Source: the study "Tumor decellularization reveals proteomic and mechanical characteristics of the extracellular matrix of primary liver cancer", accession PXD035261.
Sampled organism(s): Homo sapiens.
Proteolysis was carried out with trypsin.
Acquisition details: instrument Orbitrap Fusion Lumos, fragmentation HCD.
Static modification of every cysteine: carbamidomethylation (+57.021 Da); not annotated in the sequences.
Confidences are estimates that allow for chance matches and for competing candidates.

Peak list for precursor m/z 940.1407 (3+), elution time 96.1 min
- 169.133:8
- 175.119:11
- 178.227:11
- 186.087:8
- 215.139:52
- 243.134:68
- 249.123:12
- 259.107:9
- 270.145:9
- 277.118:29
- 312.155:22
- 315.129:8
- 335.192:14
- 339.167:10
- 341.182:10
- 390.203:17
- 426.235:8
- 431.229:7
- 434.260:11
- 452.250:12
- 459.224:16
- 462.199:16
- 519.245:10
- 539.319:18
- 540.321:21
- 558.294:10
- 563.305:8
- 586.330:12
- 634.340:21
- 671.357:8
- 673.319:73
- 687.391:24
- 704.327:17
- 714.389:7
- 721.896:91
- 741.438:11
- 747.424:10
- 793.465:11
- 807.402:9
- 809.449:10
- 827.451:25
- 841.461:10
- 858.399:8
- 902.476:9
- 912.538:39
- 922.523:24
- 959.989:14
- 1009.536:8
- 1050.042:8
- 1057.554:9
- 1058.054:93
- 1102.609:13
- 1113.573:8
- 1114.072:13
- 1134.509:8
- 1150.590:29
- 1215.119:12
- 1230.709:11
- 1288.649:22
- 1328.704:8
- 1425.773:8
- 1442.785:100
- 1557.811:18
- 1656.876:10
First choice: IEFEGQPVDFVDPN[Deamidated]KQNLIAEVSTK
How sure: 95%
Error: -2.5 ppm
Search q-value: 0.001
Protein's organism: Homo sapiens
Residues whose order the peaks leave open: I1-E2, G5-Q6, P7-V8, P13-N14, Q16-L18, S23-K25
Labelled peaks: 1442.785: y13+, 1058.054: y19++, 721.896: y13++, 673.319: internal-PVDFVD, 243.134: b2+, 215.139: a2+, 1150.590: y21++, 277.118: internal-EF, 312.155: internal-PVD, 1288.649: y23++, 634.340: y6+, 1557.811: y14+, 704.327: b6+, 390.203: b3+, 459.224: internal-PVDF, 462.199: internal-FEGQ, 335.192: y3+, 959.989: y17++, 1102.609: y10+, 1114.072: y20-NH3++ 13C, 249.123: internal-EF-CO, 1215.119: y22++, 1230.709: y11+, 434.260: y4+, 747.424: y7+, 341.182: internal-PN[Deamidated]K, 1656.876: y15+, 558.294: internal-PVDFV, 519.245: b4+, 902.476: y16++, 259.107: internal-EF-H2O, 563.305: y5+, 315.129: internal-EGQ, 1328.704: y12-NH3+, 1113.573: y20-NH3++, 186.087: internal-GQ